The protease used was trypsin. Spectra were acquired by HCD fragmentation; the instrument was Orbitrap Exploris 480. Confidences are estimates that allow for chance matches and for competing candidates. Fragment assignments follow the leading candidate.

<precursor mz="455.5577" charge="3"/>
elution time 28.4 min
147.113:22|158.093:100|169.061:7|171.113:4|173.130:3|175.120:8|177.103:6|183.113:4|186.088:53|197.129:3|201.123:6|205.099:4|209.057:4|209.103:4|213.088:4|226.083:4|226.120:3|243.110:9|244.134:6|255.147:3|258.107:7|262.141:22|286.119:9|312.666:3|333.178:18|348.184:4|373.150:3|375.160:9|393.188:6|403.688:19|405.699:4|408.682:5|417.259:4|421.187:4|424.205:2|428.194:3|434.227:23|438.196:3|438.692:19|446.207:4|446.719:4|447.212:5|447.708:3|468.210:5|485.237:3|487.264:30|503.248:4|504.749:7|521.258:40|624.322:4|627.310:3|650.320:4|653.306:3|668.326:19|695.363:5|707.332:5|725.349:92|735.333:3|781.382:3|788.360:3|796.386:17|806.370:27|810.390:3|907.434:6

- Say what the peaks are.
  175.120,y1 +R
487.264,y5
244.134,y5^2+
624.322,y6 +H
312.666,y6^2+
695.363,y7 +A
348.184,y7^2+
810.390,y8 +D
405.699,y8^2+
907.434,y9 +P
504.749,y10^2+ +T
258.107,b3 +GAE
158.093,y1-17
393.188,int. HPAS
421.187,int. PDAH

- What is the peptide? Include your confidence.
    GAEVTPDAHPASGR | near certain
Apparently also in the isolation window: NAGFSTADK (2+), giving y1 147.113, b2 186.088, b3 243.110, y2 262.141, y3 333.178, y4 434.227, y5 521.258, y6 668.326, y7 725.349, y8 796.386